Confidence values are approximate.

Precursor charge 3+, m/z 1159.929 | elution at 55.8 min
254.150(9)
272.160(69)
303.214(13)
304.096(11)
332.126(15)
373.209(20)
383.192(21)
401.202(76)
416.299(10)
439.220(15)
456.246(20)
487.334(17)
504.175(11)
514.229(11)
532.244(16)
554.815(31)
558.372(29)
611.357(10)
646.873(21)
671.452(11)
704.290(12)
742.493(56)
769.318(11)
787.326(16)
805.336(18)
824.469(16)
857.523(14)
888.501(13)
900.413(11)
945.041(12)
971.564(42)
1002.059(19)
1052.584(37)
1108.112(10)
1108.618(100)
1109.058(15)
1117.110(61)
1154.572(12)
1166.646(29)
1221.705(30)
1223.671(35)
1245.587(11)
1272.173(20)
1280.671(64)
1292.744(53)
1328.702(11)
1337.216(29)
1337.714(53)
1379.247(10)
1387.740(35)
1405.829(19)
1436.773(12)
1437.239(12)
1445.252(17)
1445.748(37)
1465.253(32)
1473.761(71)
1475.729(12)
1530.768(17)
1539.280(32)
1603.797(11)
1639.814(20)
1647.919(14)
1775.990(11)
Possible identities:
1. SLAEMGDTLNNVETNLQNQIAIHNDAIAALRK: about even, 50%
2. SLAEMGDTLNNVETNLQNQIAIHNDALAALRK: about even, 50%
Precursor neutral mass: 3476.765 Da
Fragment annotation under the best match: [(1108.62, "y10"), (401.20, "b4"), (1473.76, "y27 2+"), (272.16, "b3"), (1280.67, "y23 2+"), (1117.11, "y20 2+"), (742.49, "y7"), (1337.71, "y24 2+ isotope"), (1292.74, "y12"), (971.56, "y9"), (1052.58, "y19 2+"), (1445.75, "y26 2+ isotope"), (1223.67, "y22 2+"), (1387.74, "y25 2+"), (1539.28, "y28 2+"), (1465.25, "y27-NH3 2+"), (554.82, "y10 2+"), (1221.71, "y11"), (1166.65, "y21 2+"), (558.37, "y5"), (1337.22, "y24 2+"), (383.19, "b4-H2O"), (646.87, "y12 2+"), (1272.17, "y23-NH3 2+"), (373.21, "a4"), (1002.06, "y18 2+"), (1405.83, "y13"), (805.34, "b8"), (1445.25, "y26 2+"), (1530.77, "y28-NH3 2+"), (487.33, "y4"), (787.33, "b8-H2O"), (824.47, "y15 2+"), (532.24, "b5"), (332.13, "internal-AEM"), (857.52, "y8"), (1647.92, "y15"), (888.50, "y16 2+"), (303.21, "y2"), (945.04, "y17 2+"), (704.29, "b7"), (514.23, "b5-H2O"), (900.41, "b9-H2O"), (1775.99, "y16"), (1245.59, "b12"), (1328.70, "y24-NH3 2+"), (671.45, "y6"), (1603.80, "y29 2+"), (304.10, "internal-MGD"), (1379.25, "y25-NH3 2+"), (1108.11, "y20-H2O 2+"), (611.36, "y11 2+"), (416.30, "y3"), (254.15, "b3-H2O")]

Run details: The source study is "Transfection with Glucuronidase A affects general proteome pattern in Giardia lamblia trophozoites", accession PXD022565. The sample originates from Giardia duodenalis assemblage B. Sample details: strain: WBC6; material: trophozoites; genotype: wild type (untransfected); medium: modified TYI-S-33. Digestion enzyme: trypsin. Spectra from Q Exactive HF, fragmentation method HCD.